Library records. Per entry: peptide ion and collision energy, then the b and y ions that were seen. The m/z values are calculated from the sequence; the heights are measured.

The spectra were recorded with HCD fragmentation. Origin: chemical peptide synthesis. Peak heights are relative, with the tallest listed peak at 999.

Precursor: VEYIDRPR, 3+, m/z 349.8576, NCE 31
175.119:175 "y1",
214.640:364 "y3^2+",
229.118:112 "b2",
272.172:123 "y2",
328.696:73 "y5^2+",
388.701:2 "b6^2+",
392.182:8 "b3",
410.227:999 "y6^2+",
428.273:79 "y3",
437.227:1 "b7^2+",
474.749:926 "y7^2+",
543.300:32 "y4",
620.293:1 "b5",
656.384:30 "y5",
776.394:1 "b6",
819.447:1 "y6"

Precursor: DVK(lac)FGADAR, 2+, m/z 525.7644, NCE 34
175.119:831 "y1",
215.103:97 "b2",
246.156:711 "y2",
361.183:37 "y3",
415.219:168 "b3",
418.717:51 "y7^2+",
489.242:598 "y5",
562.287:69 "b4",
636.310:999 "y6",
836.426:478 "y7"

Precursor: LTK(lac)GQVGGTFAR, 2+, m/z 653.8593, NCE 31
175.119:506 "y1",
215.139:133 "b2",
246.156:45 "y2",
393.224:57 "y3",
415.255:64 "b3",
472.277:68 "b4",
494.272:36 "y4",
546.793:132 "y10^2+",
551.294:115 "y5",
597.317:57 "y11^2+",
600.335:30 "b5",
608.315:759 "y6",
699.404:34 "b6",
707.383:522 "y7",
756.425:2 "b7",
835.442:246 "y8",
892.464:999 "y9",
1092.580:260 "y10",
1193.627:50 "y11"

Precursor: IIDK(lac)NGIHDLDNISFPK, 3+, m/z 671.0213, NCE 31
147.113:256 "y1",
227.175:309 "b2",
244.166:999 "y2",
342.202:191 "b3",
391.234:90 "y3",
478.266:99 "y4",
482.267:61 "b8^2+",
542.318:76 "b4",
591.350:13 "y5",
593.299:56 "y10^2+",
678.351:139 "y12^2+",
705.393:25 "y6",
710.857:35 "b12^2+",
713.383:28 "b6",
735.373:230 "y13^2+",
820.420:41 "y7",
826.467:9 "b7",
835.431:18 "y14^2+",
892.944:17 "y15^2+",
933.504:31 "y8",
949.486:29 "y16^2+",
1048.531:75 "y9",
1185.590:85 "y10",
1420.707:20 "b12",
1469.738:8 "y13"

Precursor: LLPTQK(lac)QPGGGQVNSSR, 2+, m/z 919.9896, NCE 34
175.119:27 "y1",
463.226:56 "y4",
562.294:33 "y5",
747.374:34 "y7",
861.417:82 "y9",
958.470:999 "y10",
1086.529:253 "y11",
1286.645:180 "y12",
1414.703:46 "y13",
1612.804:74 "y15"

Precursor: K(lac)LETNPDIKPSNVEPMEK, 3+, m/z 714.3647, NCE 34
147.113:202 "y1",
276.155:139 "y2",
314.207:282 "b2",
407.196:53 "y3",
443.250:235 "b3",
467.221:30 "y8^2+",
504.249:828 "y4",
515.747:87 "y9^2+",
544.298:46 "b4",
579.795:69 "y10^2+",
633.291:75 "y5",
636.337:66 "y11^2+",
658.341:98 "b5",
732.360:57 "y6",
742.377:218 "y13^2+",
755.393:32 "b6",
799.398:41 "y14^2+",
846.403:56 "y7",
849.922:74 "y15^2+",
870.420:44 "b7",
914.443:228 "y16^2+",
933.435:101 "y8",
970.985:92 "y17^2+",
983.504:33 "b8",
1030.487:999 "y9",
1158.582:205 "y10",
1271.666:83 "y11",
1483.746:78 "y13"

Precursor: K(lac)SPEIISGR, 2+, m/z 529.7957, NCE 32
175.119:205 "y1",
232.140:22 "y2",
288.155:261 "b2",
314.171:4 "b5^2+",
319.172:83 "y3",
385.208:40 "b3",
386.222:519 "y7^2+",
429.738:50 "y8^2+",
432.257:189 "y4",
514.251:16 "b4",
545.341:199 "y5",
627.335:46 "b5",
674.383:149 "y6",
740.419:7 "b6",
771.436:999 "y7",
858.468:124 "y8",
884.472:4 "b8"

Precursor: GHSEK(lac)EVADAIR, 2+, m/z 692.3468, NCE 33
175.119:585 "y1",
195.088:923 "b2",
282.120:245 "b3",
288.203:27 "y2",
359.240:360 "y3",
411.162:69 "b4",
474.267:58 "y4",
545.304:98 "y5",
611.278:77 "b5",
644.373:147 "y6",
663.836:65 "y11^2+",
740.321:83 "b6",
773.415:175 "y7",
839.389:32 "b7",
973.531:247 "y8",
1096.491:40 "b10",
1102.574:328 "y9",
1189.606:999 "y10"

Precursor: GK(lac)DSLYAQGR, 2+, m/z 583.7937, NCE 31
175.119:93 "y1",
232.140:193 "y2",
258.145:599 "b2",
354.195:14 "y6^2+",
360.199:157 "y3",
373.172:287 "b3",
431.236:412 "y4",
460.204:52 "b4",
555.283:34 "y9^2+",
573.288:40 "b5",
594.299:680 "y5",
707.383:204 "y6",
736.351:12 "b6",
794.416:565 "y7",
807.388:5 "b7",
909.442:999 "y8"

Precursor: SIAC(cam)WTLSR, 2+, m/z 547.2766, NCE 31
175.119:333 "y1",
201.123:589 "b2",
238.645:4 "y4^2+",
262.151:78 "y2",
272.160:113 "b3",
331.685:16 "y5^2+",
375.235:84 "y3",
411.700:65 "y6^2+",
432.191:15 "b4",
447.219:10 "y7^2+",
476.283:262 "y4",
618.270:2 "b5",
662.362:569 "y5",
822.393:379 "y6",
832.402:2 "b7",
893.430:999 "y7",
1006.514:4 "y8"